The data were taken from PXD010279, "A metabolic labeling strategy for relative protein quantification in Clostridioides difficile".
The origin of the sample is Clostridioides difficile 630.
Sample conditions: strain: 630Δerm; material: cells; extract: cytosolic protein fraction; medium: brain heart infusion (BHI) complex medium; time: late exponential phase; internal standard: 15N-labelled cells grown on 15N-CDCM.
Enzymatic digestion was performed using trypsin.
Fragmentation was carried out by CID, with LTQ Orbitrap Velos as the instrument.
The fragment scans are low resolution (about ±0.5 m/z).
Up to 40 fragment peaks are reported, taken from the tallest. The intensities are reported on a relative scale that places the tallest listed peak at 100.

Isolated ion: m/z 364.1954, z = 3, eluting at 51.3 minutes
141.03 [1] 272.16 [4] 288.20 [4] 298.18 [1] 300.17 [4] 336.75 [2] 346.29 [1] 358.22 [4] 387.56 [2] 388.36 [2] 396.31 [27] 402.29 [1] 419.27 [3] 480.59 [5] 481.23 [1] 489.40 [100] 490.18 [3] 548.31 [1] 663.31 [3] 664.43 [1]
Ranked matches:
1. LWKDEMIR | 0.99
Elemental formula: C49H79N13O13S; Calculated mass: 1089.5641 Da; Mass error: +0.2 ppm; Matched intensity: 86%; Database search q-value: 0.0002; Protein match: 2-hydroxyacyl-CoA dehydratase (CD630_17490, Q186V7); Position in protein: 138-145; Organism: Clostridioides difficile; Neutral mass: 1089.564 Da; Residues the ladder does not order: I7-R8
Peak annotations: 288.20 y2; 300.17 b2; 358.22 precursor-H2O³⁺; 396.31 y6²⁺; 419.27 y3; 489.40 y7²⁺; 548.31 y4; 663.31 y5; 664.43 y5 iso1